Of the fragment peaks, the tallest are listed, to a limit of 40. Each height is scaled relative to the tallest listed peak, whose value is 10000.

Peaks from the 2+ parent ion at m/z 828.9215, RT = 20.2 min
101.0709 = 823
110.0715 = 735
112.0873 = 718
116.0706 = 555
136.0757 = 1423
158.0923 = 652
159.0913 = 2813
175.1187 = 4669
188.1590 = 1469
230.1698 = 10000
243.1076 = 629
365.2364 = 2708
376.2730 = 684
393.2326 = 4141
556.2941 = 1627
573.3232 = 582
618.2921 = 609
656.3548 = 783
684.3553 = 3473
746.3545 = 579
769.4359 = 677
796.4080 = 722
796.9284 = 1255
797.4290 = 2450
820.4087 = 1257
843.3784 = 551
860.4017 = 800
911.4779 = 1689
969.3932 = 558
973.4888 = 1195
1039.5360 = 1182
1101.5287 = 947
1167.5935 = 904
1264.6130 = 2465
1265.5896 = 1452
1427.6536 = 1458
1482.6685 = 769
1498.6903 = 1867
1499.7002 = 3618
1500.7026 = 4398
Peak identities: 175.1187 is y1+, 618.2921 is y4+, 746.3545 is y5+, 860.4017 is y6+, 973.4888 is y7+, 1101.5287 is y8+, 1264.6130 is y9+, 393.2326 is b1+, 556.2941 is b2+, 684.3553 is b3+, 797.4290 is b4+, 911.4779 is b5+, 1039.5360 is b6+, 1167.5935 is b7+, 158.0923 is y1-NH3+, 843.3784 is y6-NH3+, 365.2364 is a1+, 656.3548 is a3+, 769.4359 is a4+, 820.4087 is precursor-NH3++, 243.1076 is int NQ, 101.0709 is Q immonium, 112.0873 is R-NH3 immonium, 136.0757 is Y immonium, 159.0913 is W immonium, 230.1698 is intact tag
Match: [TMT6plex]-YYQINQQWER
Assignment confidence: 0.99
Modified residues: a TMT 6/10/11-plex tag on the N-terminus; Calculated mass: 1655.8259 Da; Mass error: +1.5 ppm; Explained intensity: 71%; Bonds covered: 8 of 9; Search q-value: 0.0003; Taxon: Gallus gallus; Precursor neutral mass: 1655.828 Da

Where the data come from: Organism(s): Gallus gallus. Digestion enzyme: trypsin. These are HCD spectra acquired on Q Exactive Plus.